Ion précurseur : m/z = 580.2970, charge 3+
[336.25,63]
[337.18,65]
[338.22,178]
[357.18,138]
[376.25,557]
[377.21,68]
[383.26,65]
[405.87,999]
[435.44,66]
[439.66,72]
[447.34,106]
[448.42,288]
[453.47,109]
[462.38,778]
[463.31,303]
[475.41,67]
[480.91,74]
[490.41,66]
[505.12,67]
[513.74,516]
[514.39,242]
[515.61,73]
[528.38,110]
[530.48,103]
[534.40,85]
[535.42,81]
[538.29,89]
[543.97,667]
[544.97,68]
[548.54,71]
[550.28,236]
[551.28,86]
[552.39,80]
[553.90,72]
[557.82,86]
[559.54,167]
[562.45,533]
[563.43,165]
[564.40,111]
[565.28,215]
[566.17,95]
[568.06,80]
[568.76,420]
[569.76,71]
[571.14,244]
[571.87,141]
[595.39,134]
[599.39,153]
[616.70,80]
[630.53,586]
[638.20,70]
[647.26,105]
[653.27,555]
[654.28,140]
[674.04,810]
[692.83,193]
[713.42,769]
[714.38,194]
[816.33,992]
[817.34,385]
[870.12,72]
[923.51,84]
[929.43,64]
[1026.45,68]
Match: (+229.16)-NALANPLYCPDYR, 0.99
PTMs: a TMT 6/10/11-plex tag on the N-terminus; Monoisotopic mass: 1737.8711 Da; Backbone bonds with an ion: 8 of 12; Organism: Mus musculus; Measured neutral mass: 1737.869 Da
Ions assigned: 338.22 (y2), 405.87 (b6^2), 453.47 (b7-H2O^2), 462.38 (b7^2), 513.74 (y8^2), 528.38 (b3), 543.97 (b8^2), 550.28 (y4), 551.28 (y4 iso1), 571.14 (y9^2), 595.39 (b9^2), 599.39 (b4), 653.27 (y5), 654.28 (y5 iso1), 713.42 (b5), 714.38 (b5 iso1), 816.33 (y6), 817.34 (y6 iso1), 923.51 (b7), 929.43 (y7), 1026.45 (y8)

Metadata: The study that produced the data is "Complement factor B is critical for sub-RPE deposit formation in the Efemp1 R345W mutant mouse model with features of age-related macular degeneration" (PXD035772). The origin of the sample is Mus musculus. The peptides come from proteins digested with trypsin. These are CID spectra acquired on Orbitrap Fusion Lumos. Low-resolution MS/MS; allow 0.5 m/z on fragment masses.